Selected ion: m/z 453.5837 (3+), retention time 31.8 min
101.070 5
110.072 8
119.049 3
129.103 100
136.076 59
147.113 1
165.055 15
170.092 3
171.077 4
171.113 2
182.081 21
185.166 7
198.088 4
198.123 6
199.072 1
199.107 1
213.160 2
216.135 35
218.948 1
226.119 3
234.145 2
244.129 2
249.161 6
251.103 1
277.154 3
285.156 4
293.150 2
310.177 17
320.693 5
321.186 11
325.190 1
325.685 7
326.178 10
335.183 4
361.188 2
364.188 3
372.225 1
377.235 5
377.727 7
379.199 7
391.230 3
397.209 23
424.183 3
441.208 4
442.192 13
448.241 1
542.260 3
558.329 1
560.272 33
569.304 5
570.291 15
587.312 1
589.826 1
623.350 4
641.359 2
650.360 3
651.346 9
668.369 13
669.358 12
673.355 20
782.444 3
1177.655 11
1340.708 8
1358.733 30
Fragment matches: 182.08 [y1], 310.18 [y2], 397.21 [y3], 199.11 [y3(2+)], 560.27 [y4], 673.36 [y5], 587.31 [b5], 1177.66 [b10], 293.15 [y2-NH3], 379.20 [y3-H2O], 542.26 [y4-H2O], 198.09 [b2-H2O], 199.07 [b2-NH3], 441.21 [b4-H2O], 442.19 [b4-NH3], 569.30 [b5-H2O], 570.29 [b5-NH3], 285.16 [b5-H2O(2+)], 668.37 [b6-H2O], 669.36 [b6-NH3], 335.18 [b6-NH3(2+)], 782.44 [b7-NH3], 391.23 [b7-H2O(2+)], 101.07 [a1], 1358.73 [prec], 185.17 [VI-CO internal], 198.12 [SK-H2O internal], 213.16 [VI internal], 216.14 [SK internal], 244.13 [KD internal], 249.16 [IY-CO internal], 251.10 [YS internal], 277.15 [IY internal], 364.19 [IYS internal], 372.23 [KDK internal], 136.08 [immonium Y]
Candidate sequences:
1) QSKDKVIYSKY [very high, 99%]
Theoretical neutral mass: 1357.7242 Da; Mass error: +3.8 ppm; Share of listed intensity explained: 63%; Order not shown by the fragments: Q1-K5

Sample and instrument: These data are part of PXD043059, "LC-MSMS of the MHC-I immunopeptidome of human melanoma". Sample from Homo sapiens. Sample conditions: extract: MHC class I immunoprecipitated peptides. Protease: none. Instrument for these spectra: orbitrap.